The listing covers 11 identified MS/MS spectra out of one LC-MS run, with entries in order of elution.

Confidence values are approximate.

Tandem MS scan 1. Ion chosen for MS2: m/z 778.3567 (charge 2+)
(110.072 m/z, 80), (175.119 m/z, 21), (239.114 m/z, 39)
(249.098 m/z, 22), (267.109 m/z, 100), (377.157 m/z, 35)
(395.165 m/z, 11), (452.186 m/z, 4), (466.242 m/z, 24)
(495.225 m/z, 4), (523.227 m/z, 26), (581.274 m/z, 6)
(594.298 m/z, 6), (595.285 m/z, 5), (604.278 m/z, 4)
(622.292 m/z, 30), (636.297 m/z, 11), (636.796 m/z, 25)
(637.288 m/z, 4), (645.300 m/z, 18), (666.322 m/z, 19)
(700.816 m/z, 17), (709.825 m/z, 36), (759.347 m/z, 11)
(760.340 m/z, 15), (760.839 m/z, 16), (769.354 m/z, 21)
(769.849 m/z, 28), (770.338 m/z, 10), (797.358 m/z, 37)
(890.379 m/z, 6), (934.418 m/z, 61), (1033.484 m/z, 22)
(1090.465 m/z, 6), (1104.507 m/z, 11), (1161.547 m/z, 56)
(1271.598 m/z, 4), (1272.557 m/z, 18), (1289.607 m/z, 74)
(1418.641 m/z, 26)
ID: HEQGAVHMAEGYAR
Match probability: 0.99
Alternatives: none found
Modified residues: none | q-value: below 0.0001 | Observed mass: 1554.699 Da
Assigned peaks: H immonium 110.07; y1 175.12; a2 239.11; b2-18 249.10; b2 267.11; b3-18 377.16; b3 395.17; b4 452.19; y4 466.24; a5 495.23; b5 523.23; y11^2 581.27; a6 594.30; y5 595.29; b6-18 604.28; b6 622.29; y12-18^2 636.30; y12-17^2 636.80; y12^2 645.30; y6 666.32; y13-18^2 700.82; y13^2 709.83; b7 759.35; parent-18^2 769.35; parent-17^2 769.85; y7 797.36; b8 890.38; y8 934.42; y9 1033.48; b10 1090.47; y10 1104.51; y11 1161.55; y12-18 1271.60; y12-17 1272.56; y12 1289.61; y13 1418.64

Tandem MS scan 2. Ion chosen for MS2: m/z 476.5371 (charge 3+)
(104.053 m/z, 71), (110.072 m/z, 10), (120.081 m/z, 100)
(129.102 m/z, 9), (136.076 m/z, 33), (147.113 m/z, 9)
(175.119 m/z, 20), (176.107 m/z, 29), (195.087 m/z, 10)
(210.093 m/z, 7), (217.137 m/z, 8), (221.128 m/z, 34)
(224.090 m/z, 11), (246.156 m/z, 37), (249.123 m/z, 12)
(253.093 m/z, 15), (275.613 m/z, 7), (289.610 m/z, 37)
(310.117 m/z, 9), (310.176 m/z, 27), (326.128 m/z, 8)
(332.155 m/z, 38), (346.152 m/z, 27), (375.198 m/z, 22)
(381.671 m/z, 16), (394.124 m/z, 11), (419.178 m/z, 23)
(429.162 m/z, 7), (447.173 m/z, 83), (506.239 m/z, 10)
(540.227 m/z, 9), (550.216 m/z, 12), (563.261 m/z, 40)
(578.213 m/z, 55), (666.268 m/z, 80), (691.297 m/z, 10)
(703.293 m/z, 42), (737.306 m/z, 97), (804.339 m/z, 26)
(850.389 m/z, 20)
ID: DHGHMLACGMEAR
Match probability: 0.90
Alternatives: none found
Observed mass: 1426.589 Da
Assigned peaks: M immonium 104.05; H immonium 110.07; y1 175.12; int(HG) 195.09; b4^2 224.09; y2 246.16; b2 253.09; b5^2 289.61; b3 310.12; int(GHM) 326.13; b6^2 346.15; y3 375.20; b7^2 381.67; a4 419.18; b4-18 429.16; b4 447.17; y4 506.24; a5 550.22; y5 563.26; b5 578.21; y6 666.27; b6 691.30; y7 737.31; y8 850.39

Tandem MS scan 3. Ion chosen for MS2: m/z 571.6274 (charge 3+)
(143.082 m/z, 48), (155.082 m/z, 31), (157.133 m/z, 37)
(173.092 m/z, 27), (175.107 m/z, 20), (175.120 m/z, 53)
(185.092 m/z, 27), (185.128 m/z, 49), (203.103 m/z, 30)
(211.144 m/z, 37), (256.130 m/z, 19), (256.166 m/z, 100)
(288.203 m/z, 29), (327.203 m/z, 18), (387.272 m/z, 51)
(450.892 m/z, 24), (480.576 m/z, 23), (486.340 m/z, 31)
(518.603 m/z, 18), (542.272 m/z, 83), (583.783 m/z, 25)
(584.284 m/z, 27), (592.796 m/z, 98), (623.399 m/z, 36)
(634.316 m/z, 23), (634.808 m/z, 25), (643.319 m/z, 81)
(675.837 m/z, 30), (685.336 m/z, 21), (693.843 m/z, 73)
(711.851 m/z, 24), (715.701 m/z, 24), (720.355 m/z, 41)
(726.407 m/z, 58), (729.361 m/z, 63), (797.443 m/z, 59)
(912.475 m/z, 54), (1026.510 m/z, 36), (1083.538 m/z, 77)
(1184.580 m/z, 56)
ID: AAIATTTGNDACHVVLR
Match probability: 0.90
Alternatives: none found
Observed mass: 1711.860 Da
Assigned peaks: b2 143.08; int(AT-18) 155.08; int(AI-28) 157.13; int(AT) 173.09; int(TT-28) 175.11; y1 175.12; int(TT-18) 185.09; int(AI) 185.13; int(TT) 203.10; b3 256.17; y2 288.20; b4 327.20; y3 387.27; y4 486.34; y10^2 542.27; y11-17^2 584.28; y11^2 592.80; y5 623.40; y12-18^2 634.32; y12-17^2 634.81; y12^2 643.32; y13-17^2 685.34; y13^2 693.84; y14-18^2 720.36; y6 726.41; y14^2 729.36; y7 797.44; y8 912.48; y9 1026.51; y10 1083.54; y11 1184.58

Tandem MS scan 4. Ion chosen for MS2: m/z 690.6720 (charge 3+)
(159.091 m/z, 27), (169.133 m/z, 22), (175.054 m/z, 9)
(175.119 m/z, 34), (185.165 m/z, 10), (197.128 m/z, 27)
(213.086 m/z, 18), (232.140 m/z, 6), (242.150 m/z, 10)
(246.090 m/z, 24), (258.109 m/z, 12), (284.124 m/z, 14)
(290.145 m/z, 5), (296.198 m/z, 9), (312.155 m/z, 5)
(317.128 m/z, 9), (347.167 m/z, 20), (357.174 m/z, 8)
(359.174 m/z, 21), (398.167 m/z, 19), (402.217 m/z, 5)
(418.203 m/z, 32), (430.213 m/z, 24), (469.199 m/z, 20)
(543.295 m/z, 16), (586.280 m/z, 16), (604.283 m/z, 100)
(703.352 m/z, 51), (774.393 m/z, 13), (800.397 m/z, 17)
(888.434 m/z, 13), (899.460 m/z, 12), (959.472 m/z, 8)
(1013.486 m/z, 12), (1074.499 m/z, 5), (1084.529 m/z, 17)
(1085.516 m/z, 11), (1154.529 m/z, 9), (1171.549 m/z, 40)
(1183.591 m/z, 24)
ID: ACALALQEVPDANAVWAGDR
Match probability: 0.90
Alternatives: none found
Observed mass: 2068.994 Da
Assigned peaks: W immonium 159.09; int(VP-28) 169.13; b2 175.05; y1 175.12; int(VP) 197.13; int(PD) 213.09; int(LQ) 242.15; b3 246.09; int(QE) 258.11; int(PDA) 284.12; y2 290.15; int(VPD) 312.16; y3 347.17; int(QEV) 357.17; b4 359.17; int(PDAN) 398.17; a5 402.22; y4 418.20; b5 430.21; b6 543.30; y11^2 586.28; y5 604.28; y6 703.35; y7 774.39; b8 800.40; y8 888.43; b9 899.46; y9 959.47; y10 1074.50; y11-17 1154.53; y11 1171.55

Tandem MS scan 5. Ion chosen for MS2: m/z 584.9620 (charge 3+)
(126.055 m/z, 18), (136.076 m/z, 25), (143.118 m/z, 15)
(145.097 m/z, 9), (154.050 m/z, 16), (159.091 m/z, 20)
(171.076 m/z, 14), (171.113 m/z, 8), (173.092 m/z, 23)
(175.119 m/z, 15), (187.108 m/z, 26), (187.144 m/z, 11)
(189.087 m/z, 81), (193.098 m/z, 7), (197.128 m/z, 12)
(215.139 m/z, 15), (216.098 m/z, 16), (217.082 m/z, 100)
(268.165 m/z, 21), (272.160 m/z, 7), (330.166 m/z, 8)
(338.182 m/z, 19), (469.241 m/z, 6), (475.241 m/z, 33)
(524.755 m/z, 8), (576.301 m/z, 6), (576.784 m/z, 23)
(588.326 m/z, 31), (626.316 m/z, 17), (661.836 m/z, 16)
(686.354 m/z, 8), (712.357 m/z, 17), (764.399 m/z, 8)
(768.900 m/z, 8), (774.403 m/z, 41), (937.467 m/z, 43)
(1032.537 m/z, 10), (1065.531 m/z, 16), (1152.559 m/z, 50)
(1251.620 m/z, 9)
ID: SELTAVSQYWLHYR
Match probability: 0.99
Alternatives: none found
Modified residues: none | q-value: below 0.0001 | Observed mass: 1751.864 Da
Assigned peaks: Y immonium 136.08; int(AV-28) 143.12; int(TA-28) 145.10; W immonium 159.09; int(AV) 171.11; int(TA) 173.09; y1 175.12; int(VS) 187.11; int(LT-28) 187.14; a2 189.09; int(LT-18) 197.13; int(LT) 215.14; int(SQ) 216.10; b2 217.08; int(TAV) 272.16; b3 330.17; y2 338.18; y6^2 469.24; y3 475.24; y7-17^2 524.76; y8^2 576.78; y4 588.33; y9^2 626.32; y10^2 661.84; y11^2 712.36; y12^2 768.90; y5 774.40; y6 937.47; y7 1065.53; y8 1152.56; y9 1251.62

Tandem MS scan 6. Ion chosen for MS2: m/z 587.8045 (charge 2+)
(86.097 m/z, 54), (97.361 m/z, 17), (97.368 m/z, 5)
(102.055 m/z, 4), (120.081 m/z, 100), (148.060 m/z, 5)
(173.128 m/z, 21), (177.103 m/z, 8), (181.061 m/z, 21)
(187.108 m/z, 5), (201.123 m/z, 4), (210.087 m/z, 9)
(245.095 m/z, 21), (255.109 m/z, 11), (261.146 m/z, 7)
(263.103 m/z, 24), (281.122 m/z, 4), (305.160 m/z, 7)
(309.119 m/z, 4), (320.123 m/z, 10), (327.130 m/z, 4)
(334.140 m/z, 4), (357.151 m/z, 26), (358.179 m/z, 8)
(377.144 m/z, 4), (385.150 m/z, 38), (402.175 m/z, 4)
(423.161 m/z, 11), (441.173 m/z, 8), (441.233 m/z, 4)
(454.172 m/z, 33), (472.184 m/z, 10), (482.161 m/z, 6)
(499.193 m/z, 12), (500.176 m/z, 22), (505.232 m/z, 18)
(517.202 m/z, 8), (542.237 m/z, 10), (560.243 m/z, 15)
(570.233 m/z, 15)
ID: SIDQLLPM[+15.9949]IE
Match probability: 0.90
Alternatives: none found
Modified residues: oxidation on M8 | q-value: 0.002 | Observed mass: 1173.594 Da
Assigned peaks: L/I immonium 86.10; E immonium 102.06; y1 148.06; a2 173.13; b2 201.12; y2 261.15; y4-64 441.23; y4 505.23

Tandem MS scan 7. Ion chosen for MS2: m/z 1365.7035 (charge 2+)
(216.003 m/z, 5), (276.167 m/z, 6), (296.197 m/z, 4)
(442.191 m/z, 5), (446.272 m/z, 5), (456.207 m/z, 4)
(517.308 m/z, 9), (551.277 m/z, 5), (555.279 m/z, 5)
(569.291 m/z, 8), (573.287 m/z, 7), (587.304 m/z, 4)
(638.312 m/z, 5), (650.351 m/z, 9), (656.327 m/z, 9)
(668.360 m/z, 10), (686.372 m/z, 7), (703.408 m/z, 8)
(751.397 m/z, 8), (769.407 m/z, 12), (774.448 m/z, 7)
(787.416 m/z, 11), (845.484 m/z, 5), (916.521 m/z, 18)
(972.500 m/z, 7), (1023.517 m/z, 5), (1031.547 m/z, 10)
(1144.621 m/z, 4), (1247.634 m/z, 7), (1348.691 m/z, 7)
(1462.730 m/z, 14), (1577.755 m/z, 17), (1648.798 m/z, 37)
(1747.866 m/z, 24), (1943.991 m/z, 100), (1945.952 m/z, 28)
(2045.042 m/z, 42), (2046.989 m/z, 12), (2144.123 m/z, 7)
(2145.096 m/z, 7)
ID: LLDGSTVTPVVADNTCIDAAASVAAVTR
Match probability: 0.90
Alternatives: none found
Observed mass: 2729.392 Da
Assigned peaks: y2 276.17; int(PVV) 296.20; y4 446.27; y5 517.31; b6-18 569.29; b6 587.30; b7-18 668.36; b7 686.37; y7 703.41; b8-18 769.41; y8 774.45; b8 787.42; y9 845.48; y10 916.52; y20^2 972.50; y11 1031.55; y12 1144.62; y13 1247.63; y14 1348.69; y15 1462.73; y16 1577.76; y17 1648.80; y18 1747.87; y20 1943.99; y21 2045.04; y22 2144.12

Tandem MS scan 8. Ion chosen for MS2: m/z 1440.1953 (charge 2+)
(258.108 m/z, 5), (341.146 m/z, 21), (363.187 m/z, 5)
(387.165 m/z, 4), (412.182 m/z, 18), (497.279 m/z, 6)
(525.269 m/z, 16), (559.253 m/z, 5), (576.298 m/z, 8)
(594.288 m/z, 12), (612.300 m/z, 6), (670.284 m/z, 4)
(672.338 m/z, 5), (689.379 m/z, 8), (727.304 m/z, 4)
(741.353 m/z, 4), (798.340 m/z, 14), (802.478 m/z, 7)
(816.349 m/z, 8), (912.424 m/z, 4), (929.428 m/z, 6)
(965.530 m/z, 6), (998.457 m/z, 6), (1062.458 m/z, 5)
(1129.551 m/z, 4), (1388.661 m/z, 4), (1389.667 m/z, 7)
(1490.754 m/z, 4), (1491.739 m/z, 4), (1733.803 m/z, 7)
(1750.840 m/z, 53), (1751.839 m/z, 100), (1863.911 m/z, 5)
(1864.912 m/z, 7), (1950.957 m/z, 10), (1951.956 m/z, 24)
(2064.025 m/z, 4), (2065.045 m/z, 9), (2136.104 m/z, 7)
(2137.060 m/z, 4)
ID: EQFPDQAISIPYSCTYAYLLNVSEK
Match probability: 0.90
Alternatives: none found
Observed mass: 2878.376 Da
Assigned peaks: b2 258.11; int(PDQ) 341.15; y3 363.19; b3-18 387.17; int(PDQA) 412.18; int(PDQAI) 525.27; y5 576.30; int(PDQAIS) 612.30; y6 689.38; b6-18 727.30; b7-18 798.34; y7 802.48; b7 816.35; b8-17 912.42; b8 929.43; y8 965.53; b9-18 998.46; b10 1129.55; b12 1389.67; y15-17 1733.80; y15 1750.84; y15 iso1 1751.84; y16 1863.91; y16 iso1 1864.91; y17 1950.96; y18 2064.03; y18 iso1 2065.05

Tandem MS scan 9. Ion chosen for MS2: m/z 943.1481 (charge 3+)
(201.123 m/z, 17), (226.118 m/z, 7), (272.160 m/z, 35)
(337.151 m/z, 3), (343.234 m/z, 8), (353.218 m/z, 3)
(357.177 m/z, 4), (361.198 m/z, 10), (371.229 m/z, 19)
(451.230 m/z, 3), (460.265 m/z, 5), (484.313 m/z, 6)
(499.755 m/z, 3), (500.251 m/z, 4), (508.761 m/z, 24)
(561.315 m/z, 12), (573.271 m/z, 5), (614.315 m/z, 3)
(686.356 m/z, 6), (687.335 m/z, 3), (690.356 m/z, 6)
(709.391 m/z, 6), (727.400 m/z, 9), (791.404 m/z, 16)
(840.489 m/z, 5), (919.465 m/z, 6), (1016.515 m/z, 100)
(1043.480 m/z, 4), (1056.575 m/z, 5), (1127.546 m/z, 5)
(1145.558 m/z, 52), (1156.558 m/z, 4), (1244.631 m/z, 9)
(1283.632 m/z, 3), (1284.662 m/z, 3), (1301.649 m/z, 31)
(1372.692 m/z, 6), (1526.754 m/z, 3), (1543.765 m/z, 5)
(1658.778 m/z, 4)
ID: SLAVLDGAICLLDGNAGVEPQTETVWR
Match probability: 0.90
Alternatives: none found
Observed mass: 2826.422 Da
Assigned peaks: b2 201.12; int(PQ) 226.12; b3 272.16; a4 343.23; b4-18 353.22; int(LDGA) 357.18; y2 361.20; b4 371.23; y7-18^2 451.23; y3 460.27; b5 484.31; y8-18^2 499.76; y8-17^2 500.25; y8^2 508.76; y4 561.32; y5 690.36; b8-18 709.39; b8 727.40; y6 791.40; b9 840.49; y7 919.47; y8 1016.52; b11 1056.58; y9-18 1127.55; y9 1145.56; y10 1244.63; y11-18 1283.63; y11 1301.65; y12 1372.69; y15 1658.78

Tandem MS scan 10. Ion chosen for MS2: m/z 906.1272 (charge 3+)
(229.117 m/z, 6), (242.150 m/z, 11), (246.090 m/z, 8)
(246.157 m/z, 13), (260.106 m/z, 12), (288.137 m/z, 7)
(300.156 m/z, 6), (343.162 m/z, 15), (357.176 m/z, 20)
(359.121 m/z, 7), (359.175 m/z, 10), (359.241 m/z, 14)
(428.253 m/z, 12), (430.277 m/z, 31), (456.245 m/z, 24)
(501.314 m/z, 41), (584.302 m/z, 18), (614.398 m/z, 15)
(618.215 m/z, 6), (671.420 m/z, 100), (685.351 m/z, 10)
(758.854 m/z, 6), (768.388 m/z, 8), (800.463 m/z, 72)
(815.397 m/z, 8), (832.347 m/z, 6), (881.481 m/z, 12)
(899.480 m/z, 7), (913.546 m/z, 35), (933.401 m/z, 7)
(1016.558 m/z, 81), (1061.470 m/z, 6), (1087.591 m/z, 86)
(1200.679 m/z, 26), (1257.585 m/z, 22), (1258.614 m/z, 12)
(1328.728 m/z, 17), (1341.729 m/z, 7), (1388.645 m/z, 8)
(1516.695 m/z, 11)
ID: GALDVGATTINDEMQLACIEGIAALAR
Match probability: 0.90
Alternatives: none found
Observed mass: 2715.360 Da
Assigned peaks: int(LD) 229.12; b3 242.15; y2 246.16; int(MQ) 260.11; int(LAC) 288.14; int(ALD) 300.16; int(IND) 343.16; b4 357.18; int(NDE) 359.12; y3 359.24; a5 428.25; y4 430.28; b5 456.25; y5 501.31; b7 584.30; y6 614.40; y7 671.42; b8 685.35; b9-18 768.39; y8 800.46; b10-18 881.48; b10 899.48; y9 913.55; y10 1016.56; y11 1087.59; y12 1200.68; b13 1257.59; y13 1328.73; b14 1388.65; b15 1516.70

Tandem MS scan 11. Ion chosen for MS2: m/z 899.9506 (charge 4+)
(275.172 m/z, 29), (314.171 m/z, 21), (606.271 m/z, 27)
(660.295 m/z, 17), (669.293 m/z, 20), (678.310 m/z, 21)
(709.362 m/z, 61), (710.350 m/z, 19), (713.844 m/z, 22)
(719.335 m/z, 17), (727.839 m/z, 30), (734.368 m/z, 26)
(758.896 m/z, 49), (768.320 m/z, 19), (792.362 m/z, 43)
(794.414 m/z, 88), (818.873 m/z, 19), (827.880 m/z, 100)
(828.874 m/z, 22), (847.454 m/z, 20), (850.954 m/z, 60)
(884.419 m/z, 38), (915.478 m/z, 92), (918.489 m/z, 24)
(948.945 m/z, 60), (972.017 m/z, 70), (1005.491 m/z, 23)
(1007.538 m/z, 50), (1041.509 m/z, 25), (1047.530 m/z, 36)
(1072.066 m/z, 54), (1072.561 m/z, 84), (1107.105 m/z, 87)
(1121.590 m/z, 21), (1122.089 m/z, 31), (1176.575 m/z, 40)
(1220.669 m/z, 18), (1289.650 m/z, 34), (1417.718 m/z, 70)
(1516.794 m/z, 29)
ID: SLEEHGDKVDGSTVEAIELAVGALEEALKSEDAGK
Match probability: 0.99
Alternatives: none found
Modified residues: none | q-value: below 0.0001 | Observed mass: 3595.773 Da
Assigned peaks: y3 275.17; int(EAI) 314.17; y6 606.27; b13-18^2 669.29; b13^2 678.31; y14^2 709.36; b14-17^2 719.34; b14^2 727.84; y7 734.37; y15^2 758.90; b7 768.32; b15^2 792.36; y16^2 794.41; b16-18^2 818.87; b16^2 827.88; y8 847.45; y17^2 850.95; b17^2 884.42; y18^2 915.48; y9 918.49; b18^2 948.95; y19^2 972.02; b19^2 1005.49; y20^2 1007.54; y10 1047.53; y21^2 1072.07; y21^2 iso1 1072.56; y22^2 1121.59; y22^2 iso1 1122.09; y11 1176.58; y12 1289.65; y14 1417.72; y15 1516.79

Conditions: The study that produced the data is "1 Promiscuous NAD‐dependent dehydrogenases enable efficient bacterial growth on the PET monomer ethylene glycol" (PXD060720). The analysed material came from Paracoccus denitrificans SD1. The sample: material: cells. Enzyme: trypsin. Instrument: Orbitrap Exploris 480 (fragmentation by HCD).